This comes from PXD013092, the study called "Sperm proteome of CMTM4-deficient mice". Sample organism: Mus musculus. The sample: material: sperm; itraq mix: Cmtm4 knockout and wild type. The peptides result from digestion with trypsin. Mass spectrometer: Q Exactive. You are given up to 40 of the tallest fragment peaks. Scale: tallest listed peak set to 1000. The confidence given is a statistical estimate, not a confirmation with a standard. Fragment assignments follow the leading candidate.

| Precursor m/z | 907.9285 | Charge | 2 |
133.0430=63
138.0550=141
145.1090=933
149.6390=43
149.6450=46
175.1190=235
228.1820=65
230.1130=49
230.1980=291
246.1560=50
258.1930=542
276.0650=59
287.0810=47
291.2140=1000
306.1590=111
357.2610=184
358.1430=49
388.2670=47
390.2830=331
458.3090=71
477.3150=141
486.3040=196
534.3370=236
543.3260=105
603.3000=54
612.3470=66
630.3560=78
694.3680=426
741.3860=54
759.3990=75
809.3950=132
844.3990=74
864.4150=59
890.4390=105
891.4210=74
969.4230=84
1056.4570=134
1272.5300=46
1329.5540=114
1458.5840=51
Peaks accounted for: {"291.2140": "y1", "390.2830": "y2", "477.3150": "y3", "534.3370": "y4", "694.3680": "y5", "809.3950": "y6", "969.4230": "y7", "1056.4570": "y8", "1272.5300": "y10", "1329.5540": "y11", "1458.5840": "y12", "258.1930": "b1", "357.2610": "b2", "486.3040": "b3", "543.3260": "b4", "630.3560": "b5", "759.3990": "b6", "612.3470": "b5-H2O", "741.3860": "b6-H2O", "230.1980": "a1", "458.3090": "a3", "276.0650": "internal-C[+57.0215]D", "133.0430": "immonium C(cam)", "145.1090": "intact tag"}
Proposed sequence: [+144.1021]-IVEGSESC[+57.0215]DC[+57.0215]GSVK[+144.1021]
How sure: almost certain
Elemental formula: C67[13C]6H123N19[15N]2O28S2; Monoisotopic mass: 1813.8430 Da; Cleavages seen: 13 of 13; From protein: Predicted gene 4787 (Gm4787, B2RUD9); Residues: 423-436; Taxon: Mus musculus; Residues whose order the peaks leave open: none